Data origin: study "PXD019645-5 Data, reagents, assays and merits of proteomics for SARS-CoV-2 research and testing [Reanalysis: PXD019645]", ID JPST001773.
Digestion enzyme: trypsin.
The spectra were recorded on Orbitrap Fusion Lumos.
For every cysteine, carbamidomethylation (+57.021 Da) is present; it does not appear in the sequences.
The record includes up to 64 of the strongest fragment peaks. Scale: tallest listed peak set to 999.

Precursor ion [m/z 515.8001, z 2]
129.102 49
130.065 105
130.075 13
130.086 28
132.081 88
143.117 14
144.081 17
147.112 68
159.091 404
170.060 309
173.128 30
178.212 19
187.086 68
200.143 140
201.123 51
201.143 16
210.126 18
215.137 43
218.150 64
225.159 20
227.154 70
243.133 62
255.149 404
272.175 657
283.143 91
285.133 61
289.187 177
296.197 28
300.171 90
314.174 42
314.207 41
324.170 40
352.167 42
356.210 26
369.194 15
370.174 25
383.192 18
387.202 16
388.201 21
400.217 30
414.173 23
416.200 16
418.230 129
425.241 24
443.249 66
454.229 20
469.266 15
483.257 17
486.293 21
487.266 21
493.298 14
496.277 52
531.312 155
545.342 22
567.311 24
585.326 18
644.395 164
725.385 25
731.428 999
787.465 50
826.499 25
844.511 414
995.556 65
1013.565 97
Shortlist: {"WLSLLEAAK": "99%"}
Error: -0.2 ppm | Share of listed intensity explained: 63% | Bonds covered: 8 of 8 | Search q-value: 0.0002 | Neutral mass: 1029.586 Da | Residues the ladder does not order: none
Marked peaks:
mz,ion
147.112,y1
218.150,y2
289.187,y3
418.230,y4
531.312,y5
644.395,y6
731.428,y7
844.511,y8
300.171,b2
387.202,b3
129.102,y1-H2O
130.086,y1-NH3
201.123,y2-NH3
400.217,y4-H2O
826.499,y8-H2O
369.194,b3-H2O
272.175,a2
215.137,internal LE-CO
243.133,internal LE
296.197,internal LSL-H2O
314.207,internal LSL
443.249,internal SLLE
159.091,imm W